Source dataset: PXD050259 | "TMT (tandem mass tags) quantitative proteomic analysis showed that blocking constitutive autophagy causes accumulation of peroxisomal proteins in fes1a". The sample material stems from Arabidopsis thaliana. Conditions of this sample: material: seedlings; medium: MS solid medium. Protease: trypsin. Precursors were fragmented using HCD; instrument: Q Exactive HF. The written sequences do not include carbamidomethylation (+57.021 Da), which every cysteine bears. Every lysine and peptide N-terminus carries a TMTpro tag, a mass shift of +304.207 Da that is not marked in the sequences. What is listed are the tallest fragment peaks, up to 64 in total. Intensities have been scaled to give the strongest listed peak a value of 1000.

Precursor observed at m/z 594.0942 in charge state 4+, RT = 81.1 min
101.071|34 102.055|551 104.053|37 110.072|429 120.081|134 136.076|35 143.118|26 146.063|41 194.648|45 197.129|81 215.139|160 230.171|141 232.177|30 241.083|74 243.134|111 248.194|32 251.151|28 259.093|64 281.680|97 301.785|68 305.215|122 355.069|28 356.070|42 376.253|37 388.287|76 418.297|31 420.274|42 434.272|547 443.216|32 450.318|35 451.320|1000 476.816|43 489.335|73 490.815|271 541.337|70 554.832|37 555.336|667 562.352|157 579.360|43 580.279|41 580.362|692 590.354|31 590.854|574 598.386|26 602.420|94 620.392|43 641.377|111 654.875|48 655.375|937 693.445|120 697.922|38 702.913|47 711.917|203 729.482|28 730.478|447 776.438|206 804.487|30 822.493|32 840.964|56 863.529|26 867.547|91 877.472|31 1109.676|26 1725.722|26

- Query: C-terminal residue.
  The residue is lysine (K).

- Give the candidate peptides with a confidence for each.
  ALLQHLEAELEELEK (99%)

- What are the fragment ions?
  imm. Q = 101.071, imm. E = 102.055, imm. H = 110.072, LE-28 internal = 215.139, EE-18 internal = 241.083, LE internal = 243.134, HL internal = 251.151, EE internal = 259.093, y2-18^2 = 281.680, tag ion = 305.215, b1 = 376.253, b5^2 = 434.272, LEAE internal = 443.216, y1 = 451.320, b2 = 489.335, b6^2 = 490.815, b7^2 = 555.336, y2-18 = 562.352, y2 = 580.362, b8^2 = 590.854, b3 = 602.420, b9^2 = 655.375, y3 = 693.445, b10-18^2 = 702.913, b10^2 = 711.917, b4 = 730.478, b11^2 = 776.438, y4 = 822.493, b12^2 = 840.964, y12-18^2 = 877.472

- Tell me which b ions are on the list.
  b1, b2, b3, b4, b5, b6, b7, b8, b9, b10, b11 and b12.